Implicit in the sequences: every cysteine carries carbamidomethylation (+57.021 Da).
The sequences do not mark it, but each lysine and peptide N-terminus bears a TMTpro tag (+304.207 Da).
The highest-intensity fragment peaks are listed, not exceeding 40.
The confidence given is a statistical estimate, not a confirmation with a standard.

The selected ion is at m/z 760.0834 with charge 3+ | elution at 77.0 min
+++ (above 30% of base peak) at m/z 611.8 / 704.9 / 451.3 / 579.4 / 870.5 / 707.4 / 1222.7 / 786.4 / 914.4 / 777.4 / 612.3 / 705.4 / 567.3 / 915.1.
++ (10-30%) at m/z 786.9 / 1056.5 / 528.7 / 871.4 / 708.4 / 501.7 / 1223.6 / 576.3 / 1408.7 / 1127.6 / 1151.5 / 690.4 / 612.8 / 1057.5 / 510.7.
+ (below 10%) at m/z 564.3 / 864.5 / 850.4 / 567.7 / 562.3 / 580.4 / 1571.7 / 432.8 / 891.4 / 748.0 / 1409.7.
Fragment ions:
451.3 → y1
579.4 → y2
707.4 → y3
870.5 → y4
1056.5 → y5
528.7 → y5++
1127.6 → y6
564.3 → y6++
777.4 → b5
864.5 → b6
432.8 → b6++
1151.5 → b9
576.3 → b9++
1222.7 → b10
611.8 → b10++
1408.7 → b11
704.9 → b11++
1571.7 → b12
786.4 → b12++
850.4 → b13++
914.4 → b14++
562.3 → y2-NH3
690.4 → y3-NH3
510.7 → b8-H2O++
567.3 → b9-H2O++
580.4 → y2 isotope
708.4 → y3 isotope
871.4 → y4 isotope
1057.5 → y5 isotope
1223.6 → b10 isotope
1409.7 → b11 isotope
Top candidate: ASQSVSSSLAWYQQK [0.99]
Calculated monoisotopic mass: 2277.2250 Da
Mass error: +1.5 ppm
Explained intensity: 82%
Cleavages seen: 8 of 14
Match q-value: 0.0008
Observed mass: 2277.228 Da

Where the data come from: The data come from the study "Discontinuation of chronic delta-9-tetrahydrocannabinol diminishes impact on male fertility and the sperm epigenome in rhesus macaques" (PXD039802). Sample source (organism): Macaca mulatta. Conditions of this sample: run type: fraction series; material: seminal fluid; mixed conditions: pre-THC, moderate THC, heavy THC and post-discontinuation samples plus pooled reference. Digestion was done with trypsin. Instrument of acquisition: Orbitrap Fusion. Fragment m/z values are accurate only to about 0.5.